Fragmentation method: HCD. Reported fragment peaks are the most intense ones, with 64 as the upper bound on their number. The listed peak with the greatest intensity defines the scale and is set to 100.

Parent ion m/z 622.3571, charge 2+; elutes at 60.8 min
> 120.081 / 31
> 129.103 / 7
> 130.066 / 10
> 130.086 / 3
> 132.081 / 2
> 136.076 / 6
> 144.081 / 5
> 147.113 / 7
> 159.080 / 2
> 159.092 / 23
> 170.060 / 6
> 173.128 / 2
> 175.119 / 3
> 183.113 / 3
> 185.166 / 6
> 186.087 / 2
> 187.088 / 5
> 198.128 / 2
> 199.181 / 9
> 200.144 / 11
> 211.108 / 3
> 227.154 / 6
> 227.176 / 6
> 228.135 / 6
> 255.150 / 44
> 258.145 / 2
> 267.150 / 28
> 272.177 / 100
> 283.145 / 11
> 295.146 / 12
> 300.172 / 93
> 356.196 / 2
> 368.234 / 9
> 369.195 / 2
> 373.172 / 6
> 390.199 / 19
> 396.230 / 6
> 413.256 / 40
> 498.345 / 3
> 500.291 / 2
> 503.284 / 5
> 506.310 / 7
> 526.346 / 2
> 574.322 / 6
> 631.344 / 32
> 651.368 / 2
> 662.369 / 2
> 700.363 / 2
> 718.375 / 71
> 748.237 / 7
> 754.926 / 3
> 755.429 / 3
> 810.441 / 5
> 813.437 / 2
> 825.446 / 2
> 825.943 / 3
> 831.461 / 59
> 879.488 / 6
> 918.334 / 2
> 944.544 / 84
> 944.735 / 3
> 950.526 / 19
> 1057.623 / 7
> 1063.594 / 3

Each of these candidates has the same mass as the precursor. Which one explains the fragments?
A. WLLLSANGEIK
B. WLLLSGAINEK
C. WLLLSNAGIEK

Option: B; peptide: WLLLSGAINEK. Matches (b and y ions) = 9 for A, 11 for B and 9 for C.

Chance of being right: 99%
Peak annotations:
| m/z | ion |
|---|---|
| 147.113 | y1 +K |
| 390.199 | y3 +NE |
| 503.284 | y4 +I |
| 574.322 | y5 +A |
| 631.344 | y6 +G |
| 718.375 | y7 +S |
| 831.461 | y8 +L |
| 944.544 | y9 +L |
| 1057.623 | y10 +L |
| 300.172 | b2 +WL |
| 413.256 | b3 +L |
| 129.103 | y1-H2O |
| 130.086 | y1-NH3 |
| 258.145 | y2-H2O |
| 373.172 | y3-NH3 |
| 700.363 | y7-H2O |
| 272.177 | a2 |
| 199.181 | internal LL-CO |
| 227.176 | internal LL |
| 228.135 | internal IN |
| 356.196 | internal GAIN |
| 159.092 | imm. W |